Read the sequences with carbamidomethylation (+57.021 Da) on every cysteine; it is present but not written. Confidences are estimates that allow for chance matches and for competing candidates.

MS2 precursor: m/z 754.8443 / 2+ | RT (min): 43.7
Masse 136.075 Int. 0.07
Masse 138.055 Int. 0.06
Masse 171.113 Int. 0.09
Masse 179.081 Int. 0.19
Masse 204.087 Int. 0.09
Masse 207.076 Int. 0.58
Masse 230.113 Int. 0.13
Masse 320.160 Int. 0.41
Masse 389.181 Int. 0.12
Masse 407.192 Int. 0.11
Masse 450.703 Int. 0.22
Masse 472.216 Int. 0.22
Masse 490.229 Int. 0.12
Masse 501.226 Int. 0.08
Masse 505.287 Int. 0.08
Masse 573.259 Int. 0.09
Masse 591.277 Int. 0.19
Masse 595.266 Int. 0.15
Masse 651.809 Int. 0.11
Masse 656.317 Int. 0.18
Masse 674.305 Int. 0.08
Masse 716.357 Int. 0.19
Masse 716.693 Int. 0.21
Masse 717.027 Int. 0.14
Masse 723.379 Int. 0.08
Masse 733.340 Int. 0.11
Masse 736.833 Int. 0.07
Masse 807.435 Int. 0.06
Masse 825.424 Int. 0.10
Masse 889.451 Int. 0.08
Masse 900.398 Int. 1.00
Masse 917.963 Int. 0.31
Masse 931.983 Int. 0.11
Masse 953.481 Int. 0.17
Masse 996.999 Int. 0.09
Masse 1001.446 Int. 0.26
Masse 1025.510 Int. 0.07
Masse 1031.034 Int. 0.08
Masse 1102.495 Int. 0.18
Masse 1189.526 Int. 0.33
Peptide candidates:
1. (+43.01)-YLSTTPETTHCR 0.99
Modifications: carbamylation on the N-terminus | Molecular formula: C62H97N19O23S | Share of listed intensity explained: 61% | Protein: Zinc finger and BTB domain-containing protein 20 (ZBTB20, Q9HC78) | Protein's organism: Homo sapiens | Measured neutral mass: 1507.674 Da | Residues whose order the peaks leave open: P6-E7, T9-R12
Annotation: 573.259 is y4, 674.305 is y5, 900.398 is y7, 450.703 is y7²⁺, 1001.446 is y8, 501.226 is y8²⁺, 1102.495 is y9, 1189.526 is y10, 595.266 is y10²⁺, 651.809 is y11²⁺, 207.076 is b1, 320.160 is b2, 407.192 is b3, 389.181 is b3-H2O, 490.229 is b4-H2O, 591.277 is b5-H2O, 179.081 is a1, 136.075 is Imm-Y

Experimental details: Organism(s): Homo sapiens. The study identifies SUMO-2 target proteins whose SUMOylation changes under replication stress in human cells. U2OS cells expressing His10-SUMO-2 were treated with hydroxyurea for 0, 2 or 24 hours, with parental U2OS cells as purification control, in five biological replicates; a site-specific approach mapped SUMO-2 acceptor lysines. Experimental condition: strain: U2OS; treatment: hydroxyurea; time: 24 h; extract: His10-SUMO-2 conjugate purification (denaturing). Protein cleavage by trypsin. Tandem mass spectra were obtained by HCD.